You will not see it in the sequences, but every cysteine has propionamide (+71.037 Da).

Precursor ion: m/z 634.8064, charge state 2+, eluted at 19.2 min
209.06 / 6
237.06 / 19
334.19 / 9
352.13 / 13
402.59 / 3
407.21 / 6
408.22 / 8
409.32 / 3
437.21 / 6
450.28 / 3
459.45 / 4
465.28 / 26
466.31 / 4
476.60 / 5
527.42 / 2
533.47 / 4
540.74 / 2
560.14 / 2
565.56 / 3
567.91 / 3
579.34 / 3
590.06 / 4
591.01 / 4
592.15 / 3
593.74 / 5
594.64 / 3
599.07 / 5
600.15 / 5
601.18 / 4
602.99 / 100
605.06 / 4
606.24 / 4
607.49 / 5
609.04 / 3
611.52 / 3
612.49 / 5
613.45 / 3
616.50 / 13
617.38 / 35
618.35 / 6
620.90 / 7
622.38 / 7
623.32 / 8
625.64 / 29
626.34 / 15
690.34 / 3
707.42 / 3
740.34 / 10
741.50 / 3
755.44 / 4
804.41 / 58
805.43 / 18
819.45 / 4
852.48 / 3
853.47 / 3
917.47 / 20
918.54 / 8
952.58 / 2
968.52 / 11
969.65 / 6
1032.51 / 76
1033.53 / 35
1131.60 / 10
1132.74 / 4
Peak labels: b2+ (237.06), b3-H2O+ (334.19), b3+ (352.13), a4+ (437.21), y3+ (450.28), b4+ (465.28), b4+ 13C (466.31), y4+ (579.34), prec-H2O++ (625.64), y5+ (707.42), y6+ (804.41), y6+ 13C (805.43), b7+ (819.45), y7+ (917.47), y7+ 13C (918.54), y8+ (1032.51), y8+ 13C (1033.53), y9+ (1131.60), y9+ 13C (1132.74)
Rank 1: HVDLPQEM[Oxidation]QR (99%)
Mods: oxidation on M8
Molecular formula: C52H85N17O18S
Monoisotopic mass: 1267.5979 Da
Precursor mass error: +0.3 ppm
Intensity explained: 50%
Precursor neutral mass: 1267.598 Da
Order not shown by the fragments: M8-R10

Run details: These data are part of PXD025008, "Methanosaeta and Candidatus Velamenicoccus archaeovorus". Metaproteomics of a methanogenic limonene-degrading enrichment culture containing Methanosaeta and the Omnitrophica (OP3) epibiont Candidatus Velamenicoccus archaeovorus, to study its predatory metabolism. Two replicate cultures were split by differential centrifugation into three cell fractions (10kS cells, 100S aggregates, 100S cells), each separated by SDS-PAGE into 10 gel slices. Sample conditions: run type: fraction series; organism: Methanosaeta and Candidatus Velamenicoccus archaeovorus (enrichment culture); material: cells; medium: methanogenic medium with limonene as carbon source; fraction: gel slice 10. Proteins were subjected to digestion with trypsin. Mass spectrometer: LTQ Orbitrap Velos. Fragmentation method: CID. Fragment tolerance: 0.5 m/z.